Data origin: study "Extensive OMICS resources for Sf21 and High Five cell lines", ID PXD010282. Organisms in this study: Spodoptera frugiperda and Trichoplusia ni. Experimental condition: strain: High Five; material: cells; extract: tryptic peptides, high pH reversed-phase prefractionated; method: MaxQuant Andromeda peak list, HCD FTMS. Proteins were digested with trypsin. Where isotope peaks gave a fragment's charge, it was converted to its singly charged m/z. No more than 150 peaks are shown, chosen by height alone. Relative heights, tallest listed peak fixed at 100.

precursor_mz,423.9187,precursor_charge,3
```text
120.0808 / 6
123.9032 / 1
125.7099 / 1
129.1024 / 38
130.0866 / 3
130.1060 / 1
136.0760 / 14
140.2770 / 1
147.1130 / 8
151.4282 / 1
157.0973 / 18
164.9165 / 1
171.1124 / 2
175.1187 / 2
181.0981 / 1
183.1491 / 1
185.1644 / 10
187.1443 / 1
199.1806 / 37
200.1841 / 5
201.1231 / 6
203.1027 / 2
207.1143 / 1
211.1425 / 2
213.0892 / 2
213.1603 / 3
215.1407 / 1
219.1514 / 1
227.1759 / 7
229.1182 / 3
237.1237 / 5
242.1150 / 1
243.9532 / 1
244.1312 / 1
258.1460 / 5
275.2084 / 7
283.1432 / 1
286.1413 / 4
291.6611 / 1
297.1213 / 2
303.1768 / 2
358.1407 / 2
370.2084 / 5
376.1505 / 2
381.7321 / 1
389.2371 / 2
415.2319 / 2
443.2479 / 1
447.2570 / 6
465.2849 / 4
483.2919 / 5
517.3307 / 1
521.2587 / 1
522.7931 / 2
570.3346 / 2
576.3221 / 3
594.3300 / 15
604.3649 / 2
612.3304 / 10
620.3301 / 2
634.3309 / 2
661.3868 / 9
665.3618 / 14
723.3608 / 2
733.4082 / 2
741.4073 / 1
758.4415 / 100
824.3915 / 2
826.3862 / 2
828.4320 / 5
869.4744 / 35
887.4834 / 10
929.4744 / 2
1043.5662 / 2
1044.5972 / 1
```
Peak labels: 129.10 is y1-H2O, 130.09 is y1-NH3, 130.11 is y1-H2O iso1, 147.11 is y1, 157.10 is internal GV, 171.11 is internal IG, 199.18 is a2, 200.18 is a2 iso1, 201.12 is internal VE-CO, 227.18 is b2, 229.12 is internal VE, 242.12 is internal PGS, 258.15 is y2-H2O, 286.14 is internal GVE, 370.21 is internal PGSK, 389.24 is y3, 483.29 is internal PGSKL, 517.33 is y4, 604.36 is y5, 612.33 is internal PGSKLE, 661.39 is y6, 741.41 is y7-NH3, 758.44 is y7, 869.47 is y8-H2O, 887.48 is y8, 1043.57 is y10
Peptide call: LIGVEPGSKLEK
P(correct): 99%
Lower-ranked matches: none in contention
Modified residues: none | Formula: C57H100N14O18 | Error: +0.2 ppm | Backbone bonds with an ion: 8 of 11 | Neutral mass: 1268.734 Da | Order taken from the database: G3-V4, L10-E11